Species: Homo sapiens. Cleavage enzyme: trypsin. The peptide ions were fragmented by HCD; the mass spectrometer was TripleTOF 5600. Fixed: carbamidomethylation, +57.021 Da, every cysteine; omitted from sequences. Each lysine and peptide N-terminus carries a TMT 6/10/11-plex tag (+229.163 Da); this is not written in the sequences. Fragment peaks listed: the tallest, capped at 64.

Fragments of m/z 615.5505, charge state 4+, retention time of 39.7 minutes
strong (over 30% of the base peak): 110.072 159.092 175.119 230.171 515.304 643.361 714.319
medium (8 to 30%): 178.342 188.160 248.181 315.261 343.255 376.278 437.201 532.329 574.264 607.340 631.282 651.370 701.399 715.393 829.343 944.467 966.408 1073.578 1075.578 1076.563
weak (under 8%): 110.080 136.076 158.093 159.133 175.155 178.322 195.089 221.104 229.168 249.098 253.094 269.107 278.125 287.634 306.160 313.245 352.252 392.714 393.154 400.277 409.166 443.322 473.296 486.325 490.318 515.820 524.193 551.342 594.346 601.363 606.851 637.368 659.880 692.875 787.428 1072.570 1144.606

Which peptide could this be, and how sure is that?
IGDQWDKQHDM[Oxidation]GHMMR (confidence 99%)

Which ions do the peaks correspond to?
110.072 Imm-H | 158.093 y_1-NH3 | 159.092 Imm-W | 175.119 y_1 | 195.089 internal GH | 230.171 whole tag | 253.094 internal HD | 269.107 internal HM | 287.634 y_4++ | 306.160 y_2 | 315.261 a_1 | 343.255 b_1 | 400.277 b_2 | 437.201 y_3 | 473.296 internal DK | 486.325 internal KQ | 515.304 b_3 | 574.264 y_4 | 631.282 y_5 | 643.361 b_4 | 651.370 b_7++ | 714.319 y_6-CH4SO | 715.393 b_8++ | 787.428 internal QWDK | 829.343 y_7-CH4SO | 944.467 b_6 | 966.408 y_8-CH4SO

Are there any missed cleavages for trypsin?
1 skipped, after K7.

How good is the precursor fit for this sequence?
Theoretical m/z = 615.5500, thus error = +0.8 ppm.